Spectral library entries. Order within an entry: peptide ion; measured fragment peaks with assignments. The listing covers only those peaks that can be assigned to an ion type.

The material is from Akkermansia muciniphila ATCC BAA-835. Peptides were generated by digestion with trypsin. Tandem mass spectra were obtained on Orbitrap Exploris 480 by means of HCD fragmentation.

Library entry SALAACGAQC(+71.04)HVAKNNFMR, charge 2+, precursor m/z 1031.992
159.077	15	b2
175.120	31	y1
272.161	49	b3
306.162	11	y2
343.198	35	b4
414.235	15	b5
453.230	11	y3
567.272	15	y4
645.307	15	b8
681.307	48	y5
701.334	10	y11-NH3++
709.846	10	y11++
710.344	16	y11++ iso1
745.357	18	y12++
773.873	26	y13++
809.407	50	y6
825.373	30	y14++
860.903	25	y15++
880.448	100	y7
896.412	51	y16++
947.413	10	b10
952.956	26	y17++
979.510	54	y8
1023.004	14	parent-H2O++
1023.481	87	parent-NH3++
1084.473	23	b11
1116.571	46	y9
1155.548	10	a12
1183.543	46	b12
1254.580	18	b13
1290.608	37	y10
1291.618	39	y10 iso1
1382.688	14	b14
1418.695	34	y11
1546.746	30	y13
1649.751	24	y14
1720.787	14	y15
1721.795	18	y15 iso1
Confidence in the match: highly likely, 90%